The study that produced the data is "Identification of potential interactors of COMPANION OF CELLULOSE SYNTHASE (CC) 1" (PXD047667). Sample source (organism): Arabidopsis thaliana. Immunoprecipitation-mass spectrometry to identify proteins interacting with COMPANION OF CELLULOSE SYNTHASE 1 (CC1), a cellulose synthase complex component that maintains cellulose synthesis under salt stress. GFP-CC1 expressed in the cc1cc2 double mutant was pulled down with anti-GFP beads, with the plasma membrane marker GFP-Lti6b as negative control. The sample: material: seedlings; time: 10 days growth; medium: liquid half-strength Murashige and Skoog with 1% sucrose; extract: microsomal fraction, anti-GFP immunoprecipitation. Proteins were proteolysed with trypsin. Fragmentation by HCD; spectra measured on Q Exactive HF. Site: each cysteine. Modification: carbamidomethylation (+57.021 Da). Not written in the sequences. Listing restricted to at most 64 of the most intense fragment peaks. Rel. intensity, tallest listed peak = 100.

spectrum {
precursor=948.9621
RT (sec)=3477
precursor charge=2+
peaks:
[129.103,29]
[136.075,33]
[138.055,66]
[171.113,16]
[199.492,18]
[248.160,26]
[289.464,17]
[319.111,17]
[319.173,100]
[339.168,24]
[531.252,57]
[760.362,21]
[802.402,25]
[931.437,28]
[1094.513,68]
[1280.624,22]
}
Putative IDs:
#1 LGQGGFGSVYEGTLPDGSR (prob. 90%)
PTMs: none | Calculated mass: 1895.9014 Da | Intensity explained: 66% | Backbone bonds with an ion: 7 of 18 | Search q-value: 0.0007 | Stretches of unproven order: L1-G2, Q3-G7, S8-V9, G12-L14, P15-D16, G17-R19
Explained peaks: {"immonium Y": 136.075, "b2": 171.113, "y3": 319.173, "b4-NH3": 339.168, "y5": 531.252, "y8": 802.402, "y9": 931.437, "y10": 1094.513, "y12": 1280.624}